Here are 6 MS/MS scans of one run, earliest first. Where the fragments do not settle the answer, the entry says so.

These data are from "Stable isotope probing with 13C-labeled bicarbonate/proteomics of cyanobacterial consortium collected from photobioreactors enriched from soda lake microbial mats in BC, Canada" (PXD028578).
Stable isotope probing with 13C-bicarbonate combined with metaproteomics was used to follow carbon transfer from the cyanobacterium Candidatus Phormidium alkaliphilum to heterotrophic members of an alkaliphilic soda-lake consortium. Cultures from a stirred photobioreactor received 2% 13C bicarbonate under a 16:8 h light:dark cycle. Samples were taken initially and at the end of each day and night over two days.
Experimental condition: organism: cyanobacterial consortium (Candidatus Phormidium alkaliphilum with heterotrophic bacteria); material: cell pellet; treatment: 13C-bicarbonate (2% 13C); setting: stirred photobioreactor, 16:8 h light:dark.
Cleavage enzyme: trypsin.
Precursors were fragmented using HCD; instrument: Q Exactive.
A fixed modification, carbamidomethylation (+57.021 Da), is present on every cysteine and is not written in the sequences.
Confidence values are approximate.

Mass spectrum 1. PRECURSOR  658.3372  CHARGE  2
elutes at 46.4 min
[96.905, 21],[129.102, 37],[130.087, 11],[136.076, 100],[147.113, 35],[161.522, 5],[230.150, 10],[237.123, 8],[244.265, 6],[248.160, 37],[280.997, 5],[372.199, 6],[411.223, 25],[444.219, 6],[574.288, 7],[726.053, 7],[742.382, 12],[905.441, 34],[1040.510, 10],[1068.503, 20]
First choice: RELQNTYYTK
Est. probability: 90%
Next best: none
Calculated mass: 1314.6568 Da; Matched intensity: 86%; Measured neutral mass: 1314.660 Da
Interpreted peaks: 136.076 = imm(Y); 248.160 = y2; 129.102 = y1-H2O; 147.113 = y1; 905.441 = b7; 411.223 = y3; 1068.503 = b8; 742.382 = b6; 130.087 = y1-NH3; 230.150 = y2-H2O; 1040.510 = a8; 574.288 = y4; 444.219 = b7-H2O²⁺

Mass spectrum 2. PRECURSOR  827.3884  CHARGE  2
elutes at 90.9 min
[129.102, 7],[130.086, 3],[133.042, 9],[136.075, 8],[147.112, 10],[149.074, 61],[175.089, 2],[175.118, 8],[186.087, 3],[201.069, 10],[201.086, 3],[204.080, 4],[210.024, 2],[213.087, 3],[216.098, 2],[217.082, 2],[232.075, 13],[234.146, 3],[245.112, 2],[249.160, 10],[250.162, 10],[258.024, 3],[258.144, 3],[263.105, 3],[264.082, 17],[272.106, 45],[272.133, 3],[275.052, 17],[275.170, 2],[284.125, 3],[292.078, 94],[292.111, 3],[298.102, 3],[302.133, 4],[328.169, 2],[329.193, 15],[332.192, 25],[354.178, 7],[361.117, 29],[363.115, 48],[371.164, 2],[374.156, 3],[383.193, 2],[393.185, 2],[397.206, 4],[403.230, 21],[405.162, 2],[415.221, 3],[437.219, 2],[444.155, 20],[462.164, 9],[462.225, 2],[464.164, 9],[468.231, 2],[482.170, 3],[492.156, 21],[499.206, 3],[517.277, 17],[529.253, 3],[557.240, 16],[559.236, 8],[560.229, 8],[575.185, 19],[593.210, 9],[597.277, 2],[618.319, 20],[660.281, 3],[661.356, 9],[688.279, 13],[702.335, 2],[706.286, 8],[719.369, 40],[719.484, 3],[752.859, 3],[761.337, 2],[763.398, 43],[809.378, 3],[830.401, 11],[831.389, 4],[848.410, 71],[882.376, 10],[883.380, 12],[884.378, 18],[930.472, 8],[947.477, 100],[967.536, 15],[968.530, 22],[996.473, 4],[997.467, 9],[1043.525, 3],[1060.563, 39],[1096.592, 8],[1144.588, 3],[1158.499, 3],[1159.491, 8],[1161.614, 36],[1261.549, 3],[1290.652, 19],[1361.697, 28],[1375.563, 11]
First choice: MCAETIVETTNAGQK selected as M+1
Est. probability: 99%
Next best: none
Calculated mass: 1651.7546 Da; Matched intensity: 60%; Measured neutral mass: 1652.762 Da (M+1 peak)
Interpreted peaks: 947.477 = y9; 292.078 = b2; 848.410 = y8; 363.115 = b3; 719.369 = y7; 1060.563 = y10; 1161.614 = y11; 361.117 = CAE internal; 1361.697 = y13; 332.192 = y3; 403.230 = y4; 492.156 = b4; 618.319 = y6; 1290.652 = y12; 517.277 = y5; 264.082 = a2; 688.279 = b6-H2O; 232.075 = CA internal; 830.401 = y8-H2O; 147.112 = y1; 133.042 = imm(C(cam)); 593.210 = b5; 462.164 = CAET internal; 464.164 = a4; 706.286 = b6; 129.102 = y1-H2O; 302.133 = AET internal; 204.080 = CA-CO internal; 831.389 = y8-NH3; 258.144 = y2-NH3; 186.087 = NA internal; 130.086 = y1-NH3; 415.221 = AETI internal; 1144.588 = y11-NH3; 201.086 = AE internal; 284.125 = AET-H2O internal; 1043.525 = y10-NH3; 216.098 = TN internal; 275.170 = y2; 702.335 = y7-NH3; 371.164 = NAGQ internal

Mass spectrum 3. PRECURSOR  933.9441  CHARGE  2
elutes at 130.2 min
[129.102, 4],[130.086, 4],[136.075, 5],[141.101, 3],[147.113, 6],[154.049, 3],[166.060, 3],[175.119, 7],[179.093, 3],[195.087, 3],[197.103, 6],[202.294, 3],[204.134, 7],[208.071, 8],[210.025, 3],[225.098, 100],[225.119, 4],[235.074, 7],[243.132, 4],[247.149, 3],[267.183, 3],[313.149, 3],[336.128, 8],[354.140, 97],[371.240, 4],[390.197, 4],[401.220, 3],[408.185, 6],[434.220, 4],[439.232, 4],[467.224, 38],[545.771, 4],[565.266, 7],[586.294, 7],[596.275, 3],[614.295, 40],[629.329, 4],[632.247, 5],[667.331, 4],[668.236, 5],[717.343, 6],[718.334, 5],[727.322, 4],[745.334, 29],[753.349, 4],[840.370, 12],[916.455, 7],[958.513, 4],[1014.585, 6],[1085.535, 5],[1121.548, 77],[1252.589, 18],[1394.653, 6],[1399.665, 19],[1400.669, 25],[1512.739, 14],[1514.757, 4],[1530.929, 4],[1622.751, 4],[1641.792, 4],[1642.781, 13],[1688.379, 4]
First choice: SHEIFMPALSSTMTEGK selected as M+1
Est. probability: 99%
Next best: none
Calculated mass: 1864.8699 Da; Matched intensity: 77%; Measured neutral mass: 1865.874 Da (M+1 peak)
Interpreted peaks: 225.098 = b2; 354.140 = b3; 1121.548 = y11; 614.295 = b5; 467.224 = b4; 745.334 = b6; 1400.669 = y13 M+1; 1399.665 = y13; 1252.589 = y12; 1512.739 = y14; 840.370 = y8; 336.128 = b3-H2O; 586.294 = a5; 204.134 = y2; 565.266 = y5; 147.113 = y1; 717.343 = a6; 197.103 = a2; 434.220 = y4; 1641.792 = y15; 753.349 = y7; 439.232 = a4; 129.102 = y1-H2O; 130.086 = y1-NH3; 727.322 = b6-H2O; 243.132 = EI internal; 596.275 = b5-H2O

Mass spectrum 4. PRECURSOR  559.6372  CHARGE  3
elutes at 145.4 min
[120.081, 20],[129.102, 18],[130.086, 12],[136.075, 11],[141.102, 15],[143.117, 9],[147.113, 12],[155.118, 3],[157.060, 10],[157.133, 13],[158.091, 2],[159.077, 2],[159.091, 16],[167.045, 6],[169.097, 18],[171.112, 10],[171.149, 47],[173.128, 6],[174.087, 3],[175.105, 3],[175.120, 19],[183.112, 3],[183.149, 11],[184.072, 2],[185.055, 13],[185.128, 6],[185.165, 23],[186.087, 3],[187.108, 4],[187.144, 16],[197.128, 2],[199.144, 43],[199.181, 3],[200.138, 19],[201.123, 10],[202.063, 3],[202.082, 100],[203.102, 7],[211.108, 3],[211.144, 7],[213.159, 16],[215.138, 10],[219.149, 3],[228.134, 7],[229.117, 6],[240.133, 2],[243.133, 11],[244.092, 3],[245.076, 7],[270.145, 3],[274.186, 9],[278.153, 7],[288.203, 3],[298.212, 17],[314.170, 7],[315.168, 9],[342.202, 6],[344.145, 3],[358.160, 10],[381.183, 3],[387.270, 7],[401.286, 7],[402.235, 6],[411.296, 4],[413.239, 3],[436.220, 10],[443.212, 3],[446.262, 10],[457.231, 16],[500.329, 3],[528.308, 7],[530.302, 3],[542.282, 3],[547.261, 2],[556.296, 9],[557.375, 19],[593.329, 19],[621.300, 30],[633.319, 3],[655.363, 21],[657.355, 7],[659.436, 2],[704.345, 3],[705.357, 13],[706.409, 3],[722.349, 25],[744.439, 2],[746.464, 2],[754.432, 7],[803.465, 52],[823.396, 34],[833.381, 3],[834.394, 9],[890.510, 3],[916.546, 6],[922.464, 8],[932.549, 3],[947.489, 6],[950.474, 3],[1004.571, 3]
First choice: VVVLEDVVTTGQSAMK selected as M+1
Est. probability: 99%
Next best: none
Calculated mass: 1674.8862 Da; Matched intensity: 32%; Measured neutral mass: 1675.890 Da (M+1 peak)
Interpreted peaks: 171.149 = a2; 199.144 = b2; 823.396 = y8; 621.300 = y6; 722.349 = y7; 655.363 = b6; 129.102 = y1-H2O; 298.212 = b3; 457.231 = VLED internal; 130.086 = y1-NH3; 147.113 = y1; 358.160 = LED internal; 436.220 = y4; 922.464 = y9; 278.153 = y2; 314.170 = DVV internal; 754.432 = b7; 342.202 = VLE internal; 411.296 = b4; 443.212 = EDVV internal; 344.145 = EDV internal

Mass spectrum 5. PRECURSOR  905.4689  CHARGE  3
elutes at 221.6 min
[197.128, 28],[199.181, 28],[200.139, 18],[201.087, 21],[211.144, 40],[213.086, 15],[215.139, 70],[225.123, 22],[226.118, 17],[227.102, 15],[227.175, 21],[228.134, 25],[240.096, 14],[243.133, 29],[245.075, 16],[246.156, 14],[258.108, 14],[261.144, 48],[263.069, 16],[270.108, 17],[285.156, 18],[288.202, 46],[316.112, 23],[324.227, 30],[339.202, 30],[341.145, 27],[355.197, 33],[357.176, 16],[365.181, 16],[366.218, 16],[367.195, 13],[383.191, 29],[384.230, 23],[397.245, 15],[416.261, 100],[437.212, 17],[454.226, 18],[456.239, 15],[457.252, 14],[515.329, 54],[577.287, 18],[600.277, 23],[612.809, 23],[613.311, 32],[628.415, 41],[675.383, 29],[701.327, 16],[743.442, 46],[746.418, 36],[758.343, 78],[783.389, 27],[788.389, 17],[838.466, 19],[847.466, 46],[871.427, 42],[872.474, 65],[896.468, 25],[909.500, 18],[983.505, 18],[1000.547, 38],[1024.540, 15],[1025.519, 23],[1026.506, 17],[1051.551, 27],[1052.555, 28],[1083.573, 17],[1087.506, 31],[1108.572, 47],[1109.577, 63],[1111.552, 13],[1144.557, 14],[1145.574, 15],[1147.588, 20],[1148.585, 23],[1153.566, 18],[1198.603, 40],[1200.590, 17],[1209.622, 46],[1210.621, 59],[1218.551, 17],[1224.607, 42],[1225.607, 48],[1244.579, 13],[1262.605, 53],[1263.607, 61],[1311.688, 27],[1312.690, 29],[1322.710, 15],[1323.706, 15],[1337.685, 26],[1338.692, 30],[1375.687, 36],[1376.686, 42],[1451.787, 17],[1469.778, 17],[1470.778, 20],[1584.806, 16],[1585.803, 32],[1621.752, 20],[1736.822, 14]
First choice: AEDPEKILEQAIIDM[+15.9949]QEDLVQLR selected as M+2
Est. probability: 99%
Next best: none
Calculated mass: 2711.3688 Da; Matched intensity: 43%; Measured neutral mass: 2713.385 Da (M+2 peak)
Interpreted peaks: 416.261 = y3; 872.474 = y7; 1263.607 = y10 M+1; 515.329 = y4; 1262.605 = y10; 1225.607 = b11 M+1; 288.202 = y2; 743.442 = y6; 1224.607 = b11; 1376.686 = y11 M+1; 628.415 = y5; 1198.603 = y10-CH4SO; 1000.547 = y8; 1375.687 = y11; 355.197 = PEK internal; 613.311 = b11²⁺ M+1; 1338.692 = b12 M+1; 383.191 = b7-H2O²⁺; 1312.690 = y11-CH4SO M+1; 1311.688 = y11-CH4SO; 783.389 = b7; 1337.685 = b12; 896.468 = b8; 1148.585 = y9 M+1; 612.809 = b11²⁺; 316.112 = b3; 1025.519 = b9; 201.087 = b2; 1147.588 = y9; 1470.778 = y12-H2O; 1153.566 = b10; 983.505 = y8-NH3; 577.287 = b10²⁺; 1083.573 = y9-CH4SO; 1244.579 = y10-H2O

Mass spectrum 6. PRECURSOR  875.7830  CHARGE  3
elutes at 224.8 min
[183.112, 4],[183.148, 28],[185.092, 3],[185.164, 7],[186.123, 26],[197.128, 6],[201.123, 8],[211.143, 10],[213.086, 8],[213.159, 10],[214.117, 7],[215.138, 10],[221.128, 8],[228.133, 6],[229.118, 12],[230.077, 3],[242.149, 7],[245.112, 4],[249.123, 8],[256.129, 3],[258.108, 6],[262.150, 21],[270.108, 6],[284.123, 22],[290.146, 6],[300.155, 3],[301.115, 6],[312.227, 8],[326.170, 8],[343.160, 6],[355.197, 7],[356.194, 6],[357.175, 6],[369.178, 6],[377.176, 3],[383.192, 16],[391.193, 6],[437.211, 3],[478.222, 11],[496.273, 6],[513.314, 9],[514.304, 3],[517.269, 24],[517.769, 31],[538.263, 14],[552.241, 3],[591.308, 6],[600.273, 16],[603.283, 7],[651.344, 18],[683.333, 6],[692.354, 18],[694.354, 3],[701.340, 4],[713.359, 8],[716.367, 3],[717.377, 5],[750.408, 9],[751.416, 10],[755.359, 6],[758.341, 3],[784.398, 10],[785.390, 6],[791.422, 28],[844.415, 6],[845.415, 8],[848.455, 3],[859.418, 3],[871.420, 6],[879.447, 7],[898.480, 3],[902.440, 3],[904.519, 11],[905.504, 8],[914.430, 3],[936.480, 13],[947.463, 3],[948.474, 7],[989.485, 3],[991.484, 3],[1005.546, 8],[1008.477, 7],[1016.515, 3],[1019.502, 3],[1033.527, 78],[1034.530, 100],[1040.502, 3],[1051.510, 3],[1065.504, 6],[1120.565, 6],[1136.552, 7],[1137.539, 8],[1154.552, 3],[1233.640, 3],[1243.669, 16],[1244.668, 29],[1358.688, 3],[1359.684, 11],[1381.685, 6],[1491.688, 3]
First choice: NVPNGVAYIQSTFNNTIVTITDSR selected as M+1
Est. probability: 35%
Next best: NVPN[+0.9840]GVAYIQSTFNNTIVTITDSR (30%); NVPNGVAYIQSTFNN[+0.9840]TIVTITDSR (20%); another sequence or form (15%)
The 1 Da shift has two readings: isotope or deamidation.
Measured neutral mass: 2624.327 Da (M+1 peak)
Interpreted peaks for the leading candidate: 791.422 = y7; 186.123 = a2; 262.150 = y2; 692.354 = y6; 478.222 = y4; 1005.546 = y9; 214.117 = b2; 591.308 = y5; 1233.640 = y11; 377.176 = y3